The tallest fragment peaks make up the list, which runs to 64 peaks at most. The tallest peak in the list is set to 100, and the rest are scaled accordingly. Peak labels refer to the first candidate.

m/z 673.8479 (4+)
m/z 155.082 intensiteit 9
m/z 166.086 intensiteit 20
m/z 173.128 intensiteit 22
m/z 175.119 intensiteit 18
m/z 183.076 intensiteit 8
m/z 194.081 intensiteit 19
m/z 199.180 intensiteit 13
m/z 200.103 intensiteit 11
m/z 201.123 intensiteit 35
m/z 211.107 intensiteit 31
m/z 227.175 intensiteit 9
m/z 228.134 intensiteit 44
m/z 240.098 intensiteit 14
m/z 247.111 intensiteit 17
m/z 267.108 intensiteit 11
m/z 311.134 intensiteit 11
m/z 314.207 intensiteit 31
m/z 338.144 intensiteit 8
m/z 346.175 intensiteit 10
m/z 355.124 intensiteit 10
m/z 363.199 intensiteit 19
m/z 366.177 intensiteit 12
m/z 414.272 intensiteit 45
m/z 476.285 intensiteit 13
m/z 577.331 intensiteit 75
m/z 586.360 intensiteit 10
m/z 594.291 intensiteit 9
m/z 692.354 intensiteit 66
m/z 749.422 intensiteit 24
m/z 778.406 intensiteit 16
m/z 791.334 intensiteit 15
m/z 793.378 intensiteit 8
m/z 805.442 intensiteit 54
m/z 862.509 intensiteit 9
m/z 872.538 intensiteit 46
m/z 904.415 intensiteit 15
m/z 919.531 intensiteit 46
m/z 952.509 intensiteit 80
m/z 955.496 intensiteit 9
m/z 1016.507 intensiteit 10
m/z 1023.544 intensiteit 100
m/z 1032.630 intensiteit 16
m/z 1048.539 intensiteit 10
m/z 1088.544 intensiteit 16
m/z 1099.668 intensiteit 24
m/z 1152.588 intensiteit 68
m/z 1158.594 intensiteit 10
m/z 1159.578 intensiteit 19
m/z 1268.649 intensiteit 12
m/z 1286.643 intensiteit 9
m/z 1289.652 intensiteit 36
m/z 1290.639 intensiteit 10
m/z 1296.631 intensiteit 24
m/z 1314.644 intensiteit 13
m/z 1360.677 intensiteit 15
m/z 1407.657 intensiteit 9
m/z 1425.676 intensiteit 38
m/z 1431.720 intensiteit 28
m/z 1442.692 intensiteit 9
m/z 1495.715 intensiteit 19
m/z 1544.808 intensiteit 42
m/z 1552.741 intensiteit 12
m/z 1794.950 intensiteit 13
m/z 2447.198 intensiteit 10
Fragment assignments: 175.12 = y1 +R, 363.20 = y3 +TS, 476.29 = y4 +I, 577.33 = y5 +T, 692.35 = y6 +D, 805.44 = y7 +L, 952.51 = y8 +F, 1023.54 = y9 +A, 1152.59 = y10 +E, 1289.65 = y11 +H, 1360.68 = y12 +A, 1431.72 = y13 +A, 1544.81 = y14 +I, 1794.95 = y16 +HI, 955.50 = y17^2 +D, 228.13 = b2 +VQ, 346.18 = y3-NH3, 211.11 = b2-NH3, 199.18 = int II-CO, 200.10 = int QA, 227.18 = int II, 267.11 = int HE, 338.14 = int AHE, 366.18 = int LDH
Candidate: VQQAQDLDHIIAAHEAFLDTITSR
Confidence: secure
Other possibilities: n/a
Modifications: none | Theoretical neutral mass: 2691.3616 Da | Bond coverage: 16 of 23 | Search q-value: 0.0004 | Source protein: Gamma-tubulin complex component 3 (Tubgcp3, G3HK64) | Residues: 736-759 | Organism: Cricetulus griseus

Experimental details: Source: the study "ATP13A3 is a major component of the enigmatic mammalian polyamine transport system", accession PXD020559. The biological source of the sample is Cricetulus griseus. Sample conditions: strain: CHO cells; material: cells; extract: membrane fraction. Digestion: trypsin. The data come from Q Exactive HF. Multiply charged fragments may be listed at their singly charged m/z, since the data were charge-deconvoluted.